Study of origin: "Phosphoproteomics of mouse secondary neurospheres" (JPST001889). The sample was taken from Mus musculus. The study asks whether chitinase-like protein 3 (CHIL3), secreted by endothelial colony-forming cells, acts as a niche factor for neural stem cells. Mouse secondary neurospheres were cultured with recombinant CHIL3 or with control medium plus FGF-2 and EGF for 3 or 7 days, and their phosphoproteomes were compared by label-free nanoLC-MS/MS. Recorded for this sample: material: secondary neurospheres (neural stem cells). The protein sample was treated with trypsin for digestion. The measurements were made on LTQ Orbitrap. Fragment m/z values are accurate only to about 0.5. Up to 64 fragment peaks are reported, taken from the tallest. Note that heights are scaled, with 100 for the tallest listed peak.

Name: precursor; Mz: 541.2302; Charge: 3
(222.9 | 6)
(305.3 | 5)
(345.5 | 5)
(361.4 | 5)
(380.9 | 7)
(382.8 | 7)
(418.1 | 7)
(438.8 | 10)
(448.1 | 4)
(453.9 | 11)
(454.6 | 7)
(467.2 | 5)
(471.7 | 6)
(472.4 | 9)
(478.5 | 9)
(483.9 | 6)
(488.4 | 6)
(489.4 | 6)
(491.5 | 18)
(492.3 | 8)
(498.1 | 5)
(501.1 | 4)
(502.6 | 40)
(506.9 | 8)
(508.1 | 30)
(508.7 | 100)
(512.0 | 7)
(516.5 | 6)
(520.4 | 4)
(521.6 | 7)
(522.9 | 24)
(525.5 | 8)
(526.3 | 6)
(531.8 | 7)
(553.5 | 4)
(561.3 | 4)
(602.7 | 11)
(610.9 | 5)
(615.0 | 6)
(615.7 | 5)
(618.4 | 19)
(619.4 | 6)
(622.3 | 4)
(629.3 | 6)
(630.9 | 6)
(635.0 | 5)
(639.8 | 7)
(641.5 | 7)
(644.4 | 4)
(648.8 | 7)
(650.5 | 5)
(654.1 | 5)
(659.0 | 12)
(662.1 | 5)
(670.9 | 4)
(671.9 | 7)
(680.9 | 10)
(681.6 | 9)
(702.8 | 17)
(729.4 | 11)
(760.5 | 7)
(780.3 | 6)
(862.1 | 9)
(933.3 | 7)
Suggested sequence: (+42.01)-S(+79.97)EKS(+79.97)VEAAAELSAK
ID confidence: 98%
Competing matches: n/a
Modifications: acetylation on the N-terminus, phosphorylation on S1 and phosphorylation on S4; Formula: C61H106N16O31P2; Precursor mass error: +0.2 ppm; Intensity explained: 42%; Bond coverage: 6 of 13; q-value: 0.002; Protein: Parathymosin (Ptms, Q9D0J8); Position in protein: 2-15; Order taken from the database: S1-E6, A9-E10, A13-K14
Peak labels: 382.8 = b_6-H3PO4^2, 453.9 = b_8-H3PO4^2, 489.4 = b_9-H3PO4^2, 502.6 = b_8^2, 508.7 = p-H3PO4^3, 602.7 = b_10^2, 618.4 = y_6, 619.4 = y_6 iso1, 635.0 = b_5-H3PO4, 659.0 = b_11^2, 702.8 = b_12^2, 729.4 = b_13-H2O^2, 862.1 = b_6, 933.3 = b_7